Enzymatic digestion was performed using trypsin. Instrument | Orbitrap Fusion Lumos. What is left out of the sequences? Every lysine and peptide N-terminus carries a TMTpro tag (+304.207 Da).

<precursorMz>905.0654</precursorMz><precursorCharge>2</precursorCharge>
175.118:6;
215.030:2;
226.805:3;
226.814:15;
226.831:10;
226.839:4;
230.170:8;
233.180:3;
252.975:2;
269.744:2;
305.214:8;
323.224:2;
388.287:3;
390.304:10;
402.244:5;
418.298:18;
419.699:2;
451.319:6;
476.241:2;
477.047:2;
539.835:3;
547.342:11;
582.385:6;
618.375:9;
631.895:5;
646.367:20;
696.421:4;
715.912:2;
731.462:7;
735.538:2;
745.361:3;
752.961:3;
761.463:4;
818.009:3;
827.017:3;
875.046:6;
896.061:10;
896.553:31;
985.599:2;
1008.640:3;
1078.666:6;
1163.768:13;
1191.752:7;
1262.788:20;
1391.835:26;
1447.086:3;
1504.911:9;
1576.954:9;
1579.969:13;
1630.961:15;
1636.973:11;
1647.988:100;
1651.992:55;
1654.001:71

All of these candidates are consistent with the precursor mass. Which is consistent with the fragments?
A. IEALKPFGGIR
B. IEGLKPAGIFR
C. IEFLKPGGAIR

A: IEALKPFGGIR. Matched b and y ions stand at 18 for A, 8 for B and 9 for C.

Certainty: confident
Peaks accounted for:
m/z 175.118: y1
m/z 402.244: y4
m/z 646.367: y6
m/z 1078.666: y7
m/z 539.835: y7++
m/z 1191.752: y8
m/z 1262.788: y9
m/z 631.895: y9++
m/z 1391.835: y10
m/z 696.421: y10++
m/z 418.298: b1
m/z 547.342: b2
m/z 618.375: b3
m/z 731.462: b4
m/z 1163.768: b5
m/z 582.385: b5++
m/z 761.463: b9++
m/z 818.009: b10++
m/z 1504.911: b9-NH3
m/z 752.961: b9-NH3++
m/z 390.304: a1
m/z 896.061: p-H2O++
m/z 896.553: p-NH3++
m/z 305.214: cleaved tag